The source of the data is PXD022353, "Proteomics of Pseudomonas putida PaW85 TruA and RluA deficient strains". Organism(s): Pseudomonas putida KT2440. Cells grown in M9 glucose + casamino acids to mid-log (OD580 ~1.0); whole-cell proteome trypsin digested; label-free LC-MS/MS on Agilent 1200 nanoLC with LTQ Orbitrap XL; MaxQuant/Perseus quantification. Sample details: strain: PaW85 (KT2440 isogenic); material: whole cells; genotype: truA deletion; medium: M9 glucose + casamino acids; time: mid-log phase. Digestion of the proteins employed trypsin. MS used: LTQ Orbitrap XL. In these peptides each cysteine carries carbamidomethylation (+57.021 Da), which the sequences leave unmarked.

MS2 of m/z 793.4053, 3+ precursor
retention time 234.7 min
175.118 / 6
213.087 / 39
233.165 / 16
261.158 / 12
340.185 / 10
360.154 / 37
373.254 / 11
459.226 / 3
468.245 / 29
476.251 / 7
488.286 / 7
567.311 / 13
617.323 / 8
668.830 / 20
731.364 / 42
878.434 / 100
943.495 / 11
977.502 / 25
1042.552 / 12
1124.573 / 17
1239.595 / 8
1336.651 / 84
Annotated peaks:
175.118,y1 +R
373.254,y3 +VV
488.286,y4 +D
617.323,y5 +E
731.364,y6 +N
878.434,y7 +F
977.502,y8 +V
1124.573,y9 +F
1239.595,y10 +D
1336.651,y11 +P
668.830,y11++
261.158,b2 +LF
476.251,b4 +SQ
943.495,b8
1042.552,b9 +V
459.226,b4-NH3
233.165,a2
213.087,internal PD
340.185,internal PLE
360.154,internal PDF
468.245,internal QPLE
567.311,internal PLEQV
Top candidate: LFSQPLEQVPDFVFNEDVVR 0.99
Mods: none
Formula: C110H164N26O33
Mass error: -0.6 ppm
Backbone bonds with an ion: 13 of 19
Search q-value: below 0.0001
Protein: Carboxy-S-adenosyl-L-methionine synthase (cmoA, Q88MX7)
Protein positions: 8-27
Taxon: Pseudomonas putida
Measured neutral mass: 2377.194 Da